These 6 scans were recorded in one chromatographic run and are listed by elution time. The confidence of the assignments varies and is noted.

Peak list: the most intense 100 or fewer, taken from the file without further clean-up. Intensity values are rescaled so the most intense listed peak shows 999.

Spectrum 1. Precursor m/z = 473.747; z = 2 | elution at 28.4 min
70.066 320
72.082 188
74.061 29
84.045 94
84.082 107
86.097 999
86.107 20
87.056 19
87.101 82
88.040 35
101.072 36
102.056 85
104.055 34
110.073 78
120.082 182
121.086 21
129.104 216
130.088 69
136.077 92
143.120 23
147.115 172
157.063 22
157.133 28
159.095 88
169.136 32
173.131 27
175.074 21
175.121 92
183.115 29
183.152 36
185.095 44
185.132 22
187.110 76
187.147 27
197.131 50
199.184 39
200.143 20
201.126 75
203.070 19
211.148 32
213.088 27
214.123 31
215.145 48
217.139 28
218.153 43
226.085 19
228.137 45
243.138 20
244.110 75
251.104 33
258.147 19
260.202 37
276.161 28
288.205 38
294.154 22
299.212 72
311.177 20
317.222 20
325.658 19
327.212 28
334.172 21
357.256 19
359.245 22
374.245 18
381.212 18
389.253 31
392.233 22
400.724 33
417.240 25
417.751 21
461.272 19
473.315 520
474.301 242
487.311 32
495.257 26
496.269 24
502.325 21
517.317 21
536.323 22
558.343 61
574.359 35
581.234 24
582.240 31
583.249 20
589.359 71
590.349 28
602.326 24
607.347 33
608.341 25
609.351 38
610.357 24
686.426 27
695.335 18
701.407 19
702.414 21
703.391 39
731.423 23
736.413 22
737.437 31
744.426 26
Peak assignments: 175.121 y1, 288.205 y2, 359.245 y3, 558.343 y5, 744.426 y6, 203.070 b2, 175.074 a2, 84.045 Q-NH3 immonium, 86.097 L/I immonium, 88.040 D immonium, 101.072 Q immonium, 159.095 W immonium, 87.101 L/I immonium isotope
First choice: SDWAQALR
Probability correct: 55%

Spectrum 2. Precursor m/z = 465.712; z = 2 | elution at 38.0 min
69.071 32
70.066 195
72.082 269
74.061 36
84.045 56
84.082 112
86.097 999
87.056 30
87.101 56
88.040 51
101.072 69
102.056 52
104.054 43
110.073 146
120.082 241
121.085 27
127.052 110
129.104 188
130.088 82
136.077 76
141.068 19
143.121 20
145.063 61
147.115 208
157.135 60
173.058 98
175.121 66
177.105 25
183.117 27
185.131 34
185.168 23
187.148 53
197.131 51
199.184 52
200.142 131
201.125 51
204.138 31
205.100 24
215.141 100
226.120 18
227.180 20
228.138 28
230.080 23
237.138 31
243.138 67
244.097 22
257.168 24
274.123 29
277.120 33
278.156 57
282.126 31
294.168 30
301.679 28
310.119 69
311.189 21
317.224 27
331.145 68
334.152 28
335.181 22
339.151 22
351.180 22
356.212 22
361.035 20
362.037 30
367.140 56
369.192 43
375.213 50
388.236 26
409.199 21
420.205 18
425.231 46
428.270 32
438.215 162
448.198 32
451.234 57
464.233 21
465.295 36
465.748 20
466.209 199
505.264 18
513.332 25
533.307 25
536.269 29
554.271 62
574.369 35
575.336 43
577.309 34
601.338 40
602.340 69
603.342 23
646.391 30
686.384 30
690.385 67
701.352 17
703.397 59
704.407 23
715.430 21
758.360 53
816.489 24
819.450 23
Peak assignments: 147.115 y1, 278.156 y2, 425.231 y3, 554.271 y4, 758.360 y6, 173.058 b2, 230.080 b3, 129.104 y1-H2O, 130.088 y1-NH3, 145.063 a2, 84.045 E-H2O immonium, 84.082 K-NH3 immonium, 88.040 D immonium, 102.056 E immonium, 104.054 M immonium, 120.082 F immonium, 121.085 F immonium isotope
First choice: GDGFEFMK
Probability correct: 70%

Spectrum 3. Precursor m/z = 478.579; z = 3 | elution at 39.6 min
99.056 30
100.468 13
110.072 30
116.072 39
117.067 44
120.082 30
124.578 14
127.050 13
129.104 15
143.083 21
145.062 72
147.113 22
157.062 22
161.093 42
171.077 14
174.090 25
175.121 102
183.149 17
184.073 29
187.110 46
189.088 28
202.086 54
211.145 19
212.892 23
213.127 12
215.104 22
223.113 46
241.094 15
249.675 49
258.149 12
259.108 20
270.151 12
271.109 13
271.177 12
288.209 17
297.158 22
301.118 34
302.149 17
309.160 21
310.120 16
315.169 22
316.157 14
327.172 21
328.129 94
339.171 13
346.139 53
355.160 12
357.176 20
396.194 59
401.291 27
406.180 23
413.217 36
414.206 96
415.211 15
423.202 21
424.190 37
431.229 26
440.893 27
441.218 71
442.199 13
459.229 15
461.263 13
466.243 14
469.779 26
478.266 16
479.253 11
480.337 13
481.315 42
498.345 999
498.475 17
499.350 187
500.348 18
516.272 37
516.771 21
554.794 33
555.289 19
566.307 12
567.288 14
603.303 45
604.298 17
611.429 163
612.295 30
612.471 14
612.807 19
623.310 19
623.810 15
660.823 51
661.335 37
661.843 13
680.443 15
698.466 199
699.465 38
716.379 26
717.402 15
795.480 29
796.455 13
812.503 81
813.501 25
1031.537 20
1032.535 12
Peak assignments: 175.121 y1, 466.243 y3, 603.303 y4, 302.149 y4++, 716.379 y5, 1031.537 y8, 516.272 y8++, 623.310 y10++, 189.088 b2, 171.077 b2-H2O, 161.093 a2, 110.072 H immonium, 516.771 y8++ isotope, 623.810 y10++ isotope, 1032.535 y8 isotope
First choice: STDVSDLLHQYR
Probability correct: 60%

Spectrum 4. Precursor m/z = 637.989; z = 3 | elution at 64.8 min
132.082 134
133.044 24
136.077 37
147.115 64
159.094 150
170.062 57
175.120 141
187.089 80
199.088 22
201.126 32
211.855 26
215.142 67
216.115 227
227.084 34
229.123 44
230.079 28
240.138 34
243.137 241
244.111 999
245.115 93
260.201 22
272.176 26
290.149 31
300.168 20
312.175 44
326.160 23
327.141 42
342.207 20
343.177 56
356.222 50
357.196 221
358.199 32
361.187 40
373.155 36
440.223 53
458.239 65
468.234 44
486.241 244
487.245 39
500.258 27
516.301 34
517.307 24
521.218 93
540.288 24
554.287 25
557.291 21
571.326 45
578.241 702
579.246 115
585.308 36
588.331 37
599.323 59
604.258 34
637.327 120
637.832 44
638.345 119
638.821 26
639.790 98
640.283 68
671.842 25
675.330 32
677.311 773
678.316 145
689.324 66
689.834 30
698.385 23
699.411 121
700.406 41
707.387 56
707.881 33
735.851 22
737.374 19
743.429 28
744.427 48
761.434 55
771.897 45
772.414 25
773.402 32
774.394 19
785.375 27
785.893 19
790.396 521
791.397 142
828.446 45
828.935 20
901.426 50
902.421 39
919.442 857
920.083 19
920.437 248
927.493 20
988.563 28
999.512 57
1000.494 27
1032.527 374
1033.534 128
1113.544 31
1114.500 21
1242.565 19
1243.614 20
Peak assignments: 147.115 y1, 260.201 y2, 773.402 y6, 999.512 y8, 500.258 y8++, 1113.544 y9, 1242.565 y10, 735.851 y12++, 785.375 y13++, 244.111 b2, 343.177 b3, 216.115 a2, 159.094 W immonium, 245.115 b2 isotope
First choice: WGVVEVENPEHNDFLK
Probability correct: 99%

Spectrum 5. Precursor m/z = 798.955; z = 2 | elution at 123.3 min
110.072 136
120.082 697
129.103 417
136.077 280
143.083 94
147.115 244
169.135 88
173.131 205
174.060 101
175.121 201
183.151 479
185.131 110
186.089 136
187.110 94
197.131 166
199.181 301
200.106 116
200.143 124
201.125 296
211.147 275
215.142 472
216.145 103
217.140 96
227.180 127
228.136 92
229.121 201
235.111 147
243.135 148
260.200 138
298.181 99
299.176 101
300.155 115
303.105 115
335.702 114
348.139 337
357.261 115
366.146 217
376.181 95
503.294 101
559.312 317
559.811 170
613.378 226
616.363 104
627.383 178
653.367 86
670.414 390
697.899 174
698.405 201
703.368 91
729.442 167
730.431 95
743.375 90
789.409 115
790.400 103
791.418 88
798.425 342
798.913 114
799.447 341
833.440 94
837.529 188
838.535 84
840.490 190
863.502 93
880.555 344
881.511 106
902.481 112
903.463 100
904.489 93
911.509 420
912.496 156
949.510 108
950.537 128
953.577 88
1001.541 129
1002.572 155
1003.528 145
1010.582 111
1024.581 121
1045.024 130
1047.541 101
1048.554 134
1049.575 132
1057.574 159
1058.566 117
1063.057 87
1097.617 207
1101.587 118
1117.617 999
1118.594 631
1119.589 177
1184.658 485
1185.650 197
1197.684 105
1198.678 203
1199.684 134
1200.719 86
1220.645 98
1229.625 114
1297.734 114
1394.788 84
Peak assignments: 175.121 y1, 613.378 y5, 840.490 y7, 953.577 y8, 1010.582 y9, 1097.617 y10, 1184.658 y11, 1297.734 y12, 1394.788 y13, 697.899 y13++, 698.405 y13++ isotope
First choice: MAPLSSGINLPLLDR
Probability correct: 90%

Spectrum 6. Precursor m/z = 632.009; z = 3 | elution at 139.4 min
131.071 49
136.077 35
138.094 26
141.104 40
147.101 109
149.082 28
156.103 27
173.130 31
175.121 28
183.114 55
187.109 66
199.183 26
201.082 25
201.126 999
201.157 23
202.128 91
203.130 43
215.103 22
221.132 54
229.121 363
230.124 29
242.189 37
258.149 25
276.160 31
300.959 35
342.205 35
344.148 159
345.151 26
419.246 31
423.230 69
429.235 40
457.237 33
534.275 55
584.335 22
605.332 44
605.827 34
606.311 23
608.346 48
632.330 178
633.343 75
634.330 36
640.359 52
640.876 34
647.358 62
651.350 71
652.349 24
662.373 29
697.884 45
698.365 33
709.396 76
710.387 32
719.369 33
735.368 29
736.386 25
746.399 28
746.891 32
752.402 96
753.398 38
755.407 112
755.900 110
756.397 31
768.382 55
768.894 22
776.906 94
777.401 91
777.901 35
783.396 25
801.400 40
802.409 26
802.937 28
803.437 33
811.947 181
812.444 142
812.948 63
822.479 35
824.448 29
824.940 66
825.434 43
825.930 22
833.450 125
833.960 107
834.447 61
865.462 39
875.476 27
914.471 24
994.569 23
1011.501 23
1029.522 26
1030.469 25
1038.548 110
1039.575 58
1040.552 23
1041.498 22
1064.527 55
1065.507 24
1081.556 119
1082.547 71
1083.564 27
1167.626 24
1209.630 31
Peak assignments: 276.160 y2, 423.230 y3, 651.350 y5, 752.402 y6, 865.462 y7, 1081.556 y9, 1209.630 y10, 605.332 y10++, 719.369 y12++, 776.906 y13++, 833.450 y14++, 229.121 b2, 342.205 b3, 457.237 b4, 1029.522 b9, 736.386 b13++, 258.149 y2-H2O, 634.330 y5-NH3, 735.368 y6-NH3, 1064.527 y9-NH3, 710.387 y12-H2O++, 768.382 y13-NH3++, 824.448 y14-H2O++, 824.940 y14-NH3++, 1011.501 b9-H2O, 801.400 b14-NH3++, 201.126 a2, 242.189 LK internal, 344.148 LDD internal, 202.128 a2 isotope, 230.124 b2 isotope, 345.151 LDD internal isotope, 605.827 y10++ isotope, 652.349 y5 isotope, 777.401 y13++ isotope, 777.901 y13++ 2nd isotope, 825.434 y14-NH3++ isotope, 825.930 y14-NH3++ 2nd isotope
First choice: DLLDDLKSELTGK[Carbamyl]FEK
Probability correct: 85%

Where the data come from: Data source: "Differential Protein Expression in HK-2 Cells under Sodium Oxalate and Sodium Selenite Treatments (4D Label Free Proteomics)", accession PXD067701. Taxonomy: Homo sapiens. Experimental condition: strain: HK-2; material: cells. Enzyme: trypsin. Run on Q Exactive, fragmented with HCD.